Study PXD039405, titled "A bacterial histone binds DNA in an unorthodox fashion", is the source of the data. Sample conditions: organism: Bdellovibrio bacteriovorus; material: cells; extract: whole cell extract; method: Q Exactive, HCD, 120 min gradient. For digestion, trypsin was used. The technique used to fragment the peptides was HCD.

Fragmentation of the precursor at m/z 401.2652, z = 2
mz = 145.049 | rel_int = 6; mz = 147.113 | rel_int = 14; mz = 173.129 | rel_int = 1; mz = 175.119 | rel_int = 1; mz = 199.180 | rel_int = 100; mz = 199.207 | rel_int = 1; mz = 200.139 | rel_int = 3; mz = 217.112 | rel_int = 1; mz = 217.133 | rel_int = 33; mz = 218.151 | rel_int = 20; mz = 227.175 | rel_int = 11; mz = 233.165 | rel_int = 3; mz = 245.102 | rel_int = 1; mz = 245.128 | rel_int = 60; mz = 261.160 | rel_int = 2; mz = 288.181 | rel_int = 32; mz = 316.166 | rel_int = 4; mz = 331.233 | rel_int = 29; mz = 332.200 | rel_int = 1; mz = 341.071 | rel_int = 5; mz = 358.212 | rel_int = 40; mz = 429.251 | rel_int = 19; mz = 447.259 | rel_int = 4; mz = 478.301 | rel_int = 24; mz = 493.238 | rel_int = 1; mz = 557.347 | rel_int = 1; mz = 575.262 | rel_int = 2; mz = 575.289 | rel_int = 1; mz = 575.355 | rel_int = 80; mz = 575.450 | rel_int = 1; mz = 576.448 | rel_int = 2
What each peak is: 147.113 [y1]; 218.151 [y2]; 331.233 [y3]; 478.301 [y4]; 575.355 [y5]; 288.181 [y5^2+]; 227.175 [b2]; 200.139 [y2-H2O]; 199.180 [a2]; 217.133 [int PF-CO]; 233.165 [int FL-CO]; 245.128 [int PF]; 261.160 [int FL]; 358.212 [int IPF]; 429.251 [int PFLA]
Shortlist:
1. LIPFLAK (0.99)
Modified residues: none
Monoisotopic mass: 800.5160 Da
Precursor mass error: -0.2 ppm
Explained intensity: 93%
Bonds covered: 5 of 6
From protein: LD-carboxypeptidase (B9G79_09335, A0A1Z3N8F7)
Residues: 88-94
Taxon: Bdellovibrio bacteriovorus
Order taken from the database: none